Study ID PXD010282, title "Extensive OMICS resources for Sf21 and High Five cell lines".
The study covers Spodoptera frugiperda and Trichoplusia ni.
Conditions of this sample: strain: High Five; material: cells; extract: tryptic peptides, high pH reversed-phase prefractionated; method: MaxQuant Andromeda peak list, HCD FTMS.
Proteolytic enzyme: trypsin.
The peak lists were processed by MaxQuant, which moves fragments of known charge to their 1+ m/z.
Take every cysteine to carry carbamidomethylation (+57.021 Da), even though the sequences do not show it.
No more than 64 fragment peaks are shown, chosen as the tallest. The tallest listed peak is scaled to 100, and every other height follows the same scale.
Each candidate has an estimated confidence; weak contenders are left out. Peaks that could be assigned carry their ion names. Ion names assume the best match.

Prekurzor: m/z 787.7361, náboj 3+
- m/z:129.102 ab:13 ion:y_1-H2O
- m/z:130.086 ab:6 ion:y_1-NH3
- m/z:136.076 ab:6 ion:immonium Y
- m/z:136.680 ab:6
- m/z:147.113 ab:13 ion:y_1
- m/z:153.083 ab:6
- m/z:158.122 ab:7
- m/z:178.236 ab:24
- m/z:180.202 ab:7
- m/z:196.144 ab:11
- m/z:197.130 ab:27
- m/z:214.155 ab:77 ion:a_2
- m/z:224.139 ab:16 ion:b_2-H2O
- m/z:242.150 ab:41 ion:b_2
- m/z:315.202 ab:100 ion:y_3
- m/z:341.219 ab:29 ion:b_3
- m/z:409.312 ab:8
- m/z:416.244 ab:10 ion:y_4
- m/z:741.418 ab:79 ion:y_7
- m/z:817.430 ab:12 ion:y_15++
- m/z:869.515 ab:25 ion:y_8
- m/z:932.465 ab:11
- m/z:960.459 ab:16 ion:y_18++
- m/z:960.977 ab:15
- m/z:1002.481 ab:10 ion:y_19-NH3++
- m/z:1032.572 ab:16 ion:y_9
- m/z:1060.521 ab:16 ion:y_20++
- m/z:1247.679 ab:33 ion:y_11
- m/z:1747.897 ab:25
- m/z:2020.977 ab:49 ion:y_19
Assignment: QLVTGNN[Deamidated]DGTLSQYKPDLTPAK
Certainty: 0.55
Other contenders: QLVTGN[Deamidated]NDGTLSQYKPDLTPAK (0.40)
The doubt is over which residue is modified.
Protein: Nuclear pore complex protein Nup214 (LOC113491935, A0A7E5V9H4); Protein positions: 183-204; Measured neutral mass: 2360.186 Da